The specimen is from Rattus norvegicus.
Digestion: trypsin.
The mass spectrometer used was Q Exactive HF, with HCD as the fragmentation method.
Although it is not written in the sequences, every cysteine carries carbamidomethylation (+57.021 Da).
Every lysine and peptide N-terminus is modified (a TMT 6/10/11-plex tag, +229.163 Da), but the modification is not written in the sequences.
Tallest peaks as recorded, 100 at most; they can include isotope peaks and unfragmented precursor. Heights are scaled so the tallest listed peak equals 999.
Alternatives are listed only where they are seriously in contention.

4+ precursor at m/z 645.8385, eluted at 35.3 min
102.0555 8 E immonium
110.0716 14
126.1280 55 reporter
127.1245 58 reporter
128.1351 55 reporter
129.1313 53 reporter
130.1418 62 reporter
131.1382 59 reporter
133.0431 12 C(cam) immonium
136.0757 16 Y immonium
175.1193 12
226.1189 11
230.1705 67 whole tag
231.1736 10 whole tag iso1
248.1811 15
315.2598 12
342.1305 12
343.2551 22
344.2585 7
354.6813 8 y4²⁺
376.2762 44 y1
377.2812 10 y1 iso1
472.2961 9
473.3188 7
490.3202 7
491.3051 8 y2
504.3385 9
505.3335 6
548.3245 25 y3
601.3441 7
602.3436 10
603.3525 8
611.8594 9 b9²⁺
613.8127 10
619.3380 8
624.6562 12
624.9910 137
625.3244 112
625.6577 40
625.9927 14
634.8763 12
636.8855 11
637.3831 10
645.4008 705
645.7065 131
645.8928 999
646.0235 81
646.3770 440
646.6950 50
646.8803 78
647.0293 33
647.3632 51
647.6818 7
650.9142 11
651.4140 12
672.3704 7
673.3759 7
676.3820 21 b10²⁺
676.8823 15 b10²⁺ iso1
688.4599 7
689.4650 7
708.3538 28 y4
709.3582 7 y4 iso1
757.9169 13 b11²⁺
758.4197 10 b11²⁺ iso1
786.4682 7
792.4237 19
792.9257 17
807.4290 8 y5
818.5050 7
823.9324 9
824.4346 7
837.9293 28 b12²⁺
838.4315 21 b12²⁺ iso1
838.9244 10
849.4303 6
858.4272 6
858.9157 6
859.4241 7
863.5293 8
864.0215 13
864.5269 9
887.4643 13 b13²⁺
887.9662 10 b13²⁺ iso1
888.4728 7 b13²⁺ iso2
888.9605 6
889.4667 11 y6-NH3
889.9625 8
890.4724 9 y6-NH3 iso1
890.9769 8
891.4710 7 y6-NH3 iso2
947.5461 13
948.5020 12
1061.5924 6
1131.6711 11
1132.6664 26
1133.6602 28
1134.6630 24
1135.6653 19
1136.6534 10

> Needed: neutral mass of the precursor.
2579.325 Da; that is (m/z − 1.00728) times 4.

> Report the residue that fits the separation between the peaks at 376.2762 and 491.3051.
The gap is 115.0289, which matches aspartate (D), residue mass 115.0269.

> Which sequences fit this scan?
ADVQRPQVVEYCVVCGDK, probability 0.99

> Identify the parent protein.
Nuclear receptor subfamily 2 group C member 2 (Nr2c2, P55094), residues 106 to 123; it is shared, with other genes numbering 2.

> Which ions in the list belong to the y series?
y1, y2, y3, y4 and y5.

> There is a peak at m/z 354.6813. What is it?
What appears at m/z 354.6813 is y4²⁺, namely the last 4 residues (CGDK), charge 2+.

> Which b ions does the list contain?
b9, b10, b11, b12 and b13.